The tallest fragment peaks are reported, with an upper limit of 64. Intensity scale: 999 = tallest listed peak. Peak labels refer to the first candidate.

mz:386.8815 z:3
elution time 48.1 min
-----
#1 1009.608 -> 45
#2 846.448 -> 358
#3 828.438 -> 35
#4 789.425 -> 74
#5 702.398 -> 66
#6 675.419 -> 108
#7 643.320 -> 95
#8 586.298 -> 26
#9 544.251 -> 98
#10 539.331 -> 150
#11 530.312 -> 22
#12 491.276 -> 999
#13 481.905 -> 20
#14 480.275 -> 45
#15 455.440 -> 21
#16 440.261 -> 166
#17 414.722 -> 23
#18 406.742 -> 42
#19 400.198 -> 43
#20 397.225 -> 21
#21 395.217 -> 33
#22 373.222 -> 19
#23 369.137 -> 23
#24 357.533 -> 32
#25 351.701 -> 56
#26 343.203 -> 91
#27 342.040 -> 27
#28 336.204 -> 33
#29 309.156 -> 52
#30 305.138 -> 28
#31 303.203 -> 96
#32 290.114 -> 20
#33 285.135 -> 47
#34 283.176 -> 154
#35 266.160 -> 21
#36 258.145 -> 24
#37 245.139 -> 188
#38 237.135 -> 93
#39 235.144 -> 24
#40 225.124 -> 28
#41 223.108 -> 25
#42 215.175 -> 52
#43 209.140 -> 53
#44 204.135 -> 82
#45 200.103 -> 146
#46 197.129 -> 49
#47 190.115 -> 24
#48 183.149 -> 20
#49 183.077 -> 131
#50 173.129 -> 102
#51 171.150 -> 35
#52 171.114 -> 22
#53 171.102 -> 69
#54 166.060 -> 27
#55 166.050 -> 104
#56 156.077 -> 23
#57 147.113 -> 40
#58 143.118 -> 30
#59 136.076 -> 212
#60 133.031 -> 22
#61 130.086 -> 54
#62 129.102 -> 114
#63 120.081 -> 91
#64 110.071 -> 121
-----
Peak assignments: 147.113 [y1] | 204.135 [y2] | 303.203 [y3] | 440.261 [y4] | 539.331 [y5] | 702.398 [y6] | 351.701 [y6^2] | 789.425 [y7] | 395.217 [y7^2] | 846.448 [y8] | 200.103 [b2] | 129.102 [y1-H2O] | 130.086 [y1-NH3] | 828.438 [y8-H2O] | 414.722 [y8-H2O^2] | 183.077 [b2-NH3] | 258.145 [int(IGS)] | 336.204 [int(VHV)] | 400.198 [int(YVH)] | 110.071 [Imm-H] | 136.076 [Imm-Y]
Peptide: AQIGSYVHVGK
Confidence: 99%
Mods: none; Monoisotopic mass: 1157.6193 Da; From protein: Dynactin subunit 5 (DCTN5, Q9BTE1); Residues: 102-112; Measured neutral mass: 1157.623 Da

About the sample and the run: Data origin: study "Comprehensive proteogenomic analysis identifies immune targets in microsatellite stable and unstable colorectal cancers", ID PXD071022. Sample from Homo sapiens. Conditions of this sample: material: primary tumor tissue (colon); clinical group: colorectal adenocarcinoma; extract: HLA class I peptides (W6/32 immunoprecipitation). There was no protease digestion in this experiment. Instrument = Orbitrap Ascend.